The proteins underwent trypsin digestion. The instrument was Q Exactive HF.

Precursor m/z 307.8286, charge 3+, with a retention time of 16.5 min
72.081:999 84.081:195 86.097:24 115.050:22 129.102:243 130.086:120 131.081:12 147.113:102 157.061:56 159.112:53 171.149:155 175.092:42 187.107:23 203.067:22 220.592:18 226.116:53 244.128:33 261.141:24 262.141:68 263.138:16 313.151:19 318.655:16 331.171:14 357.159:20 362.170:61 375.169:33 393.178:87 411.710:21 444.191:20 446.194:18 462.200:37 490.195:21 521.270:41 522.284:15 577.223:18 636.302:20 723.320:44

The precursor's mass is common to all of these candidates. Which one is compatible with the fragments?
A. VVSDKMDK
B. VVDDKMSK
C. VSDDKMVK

A fits best. Matched b and y ion counts: 9 for A, 3 for B and 3 for C.

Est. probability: 99%
Assigned peaks:
- imm V, 72.08
- imm K-17, 84.08
- y1-18, 129.10
- y1-17, 130.09
- y1, 147.11
- int. VS-28, 159.11
- a2, 171.15
- int. VS, 187.11
- int. SD, 203.07
- y2-18, 244.13
- y4(2+), 261.14
- y2, 262.14
- y5(2+), 318.66
- y6(2+), 362.17
- y3-18, 375.17
- y3, 393.18
- y7(2+), 411.71
- int. SDKM, 462.20
- int. DKMD, 490.20
- y4, 521.27
- y5, 636.30